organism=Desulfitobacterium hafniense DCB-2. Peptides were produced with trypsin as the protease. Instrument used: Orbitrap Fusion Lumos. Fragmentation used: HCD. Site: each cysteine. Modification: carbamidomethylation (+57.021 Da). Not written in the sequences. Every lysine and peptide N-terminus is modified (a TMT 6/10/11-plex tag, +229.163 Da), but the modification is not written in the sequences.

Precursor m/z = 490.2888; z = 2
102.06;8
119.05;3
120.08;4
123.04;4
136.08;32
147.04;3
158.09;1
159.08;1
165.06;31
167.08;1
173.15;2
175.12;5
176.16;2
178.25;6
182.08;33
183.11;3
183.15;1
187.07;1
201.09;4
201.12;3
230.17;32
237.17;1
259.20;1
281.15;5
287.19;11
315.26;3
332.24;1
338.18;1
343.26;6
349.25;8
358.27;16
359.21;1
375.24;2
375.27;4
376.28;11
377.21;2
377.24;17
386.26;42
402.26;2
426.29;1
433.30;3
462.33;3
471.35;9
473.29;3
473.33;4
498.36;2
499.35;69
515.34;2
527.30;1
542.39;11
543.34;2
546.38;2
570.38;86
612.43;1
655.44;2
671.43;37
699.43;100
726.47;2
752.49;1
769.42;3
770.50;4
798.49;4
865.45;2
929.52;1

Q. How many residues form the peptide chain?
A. Number of residues: 7.

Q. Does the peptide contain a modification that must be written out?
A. Nope.

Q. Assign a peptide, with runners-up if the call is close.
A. GVLAEVY
Est. probability: 0.98

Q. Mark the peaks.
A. 699.43 (b5), 570.38 (b4), 499.35 (b3), 386.26 (b2), 671.43 (a5), 182.08 (y1), 136.08 (immonium Y), 230.17 (tag ion), 358.27 (a2), 287.19 (b1), 542.39 (a4), 471.35 (a3), 102.06 (immonium E), 281.15 (y2), 201.09 (int(AE)), 770.50 (a6), 798.49 (b6), 259.20 (a1)

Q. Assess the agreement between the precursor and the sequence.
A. The calculated m/z is 490.2867, so the error is +4.2 ppm.

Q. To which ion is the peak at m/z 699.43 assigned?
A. m/z 699.43 is labelled b5, which refers to the first 5 residues (GVLAE), charge 1+.